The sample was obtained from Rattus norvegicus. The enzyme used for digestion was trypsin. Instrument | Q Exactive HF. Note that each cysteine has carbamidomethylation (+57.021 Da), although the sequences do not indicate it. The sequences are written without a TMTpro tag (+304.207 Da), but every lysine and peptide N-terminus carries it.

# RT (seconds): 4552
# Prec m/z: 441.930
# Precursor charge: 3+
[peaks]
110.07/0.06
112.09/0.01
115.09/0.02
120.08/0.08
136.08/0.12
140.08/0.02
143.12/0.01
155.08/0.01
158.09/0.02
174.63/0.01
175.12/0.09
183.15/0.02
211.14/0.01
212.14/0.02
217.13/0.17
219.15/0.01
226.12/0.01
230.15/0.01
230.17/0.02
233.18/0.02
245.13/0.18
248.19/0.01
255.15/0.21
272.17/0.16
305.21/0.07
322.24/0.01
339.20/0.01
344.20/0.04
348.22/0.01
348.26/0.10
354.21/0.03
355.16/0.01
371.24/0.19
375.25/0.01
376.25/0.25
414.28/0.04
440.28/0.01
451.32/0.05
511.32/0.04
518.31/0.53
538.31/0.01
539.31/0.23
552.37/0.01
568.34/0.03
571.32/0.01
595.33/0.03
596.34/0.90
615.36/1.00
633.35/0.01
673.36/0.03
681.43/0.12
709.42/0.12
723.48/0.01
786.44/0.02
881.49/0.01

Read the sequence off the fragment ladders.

The precursor m/z of 441.930 at charge 3+ translates to a neutral mass of 1322.768 Da.

y series, read from the C-terminus, starting from water plus a proton (19.018):
y1 175.12: +156.10 = R
y2 272.17: +97.05 = P
y3 371.24: +99.07 = V
y4 518.31: +147.07 = F
y5 615.36: +97.05 = P
What remains between the final y ion and the whole peptide (MH+)? 708.42 = residues not identified by this step

From the N-terminus, the b series, with one proton (1.007) as its origin:
b1 376.25: +375.24 = A with the terminal +304.21
b2 539.31: +163.06 = Y
b3 596.34: +57.03 = G
b4 709.42: +113.08 = L/I

Result: AYGLPFVPR, 1322.767 Da (calculated). The masses do not tell L from I, so that choice is not read from the ladders.

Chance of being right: 99%
Marked peaks: y1 +R at 175.12, y2 +P at 272.17, y3 +V at 371.24, y4 +F at 518.31, y5 +P at 615.36, b1 +A at 376.25, b2 +Y at 539.31, b3 +G at 596.34, b4 +L at 709.42, y1-NH3 at 158.09, y2-NH3 at 255.15, y3-NH3 at 354.21, a1 at 348.26, a2 at 511.32, a3 at 568.34, a4 at 681.43, LP-CO internal at 183.15, LP internal at 211.14, PF-CO internal at 217.13, PF internal at 245.13, PFV internal at 344.20, immonium R-NH3 at 112.09, immonium F at 120.08, immonium Y at 136.08, intact tag at 305.21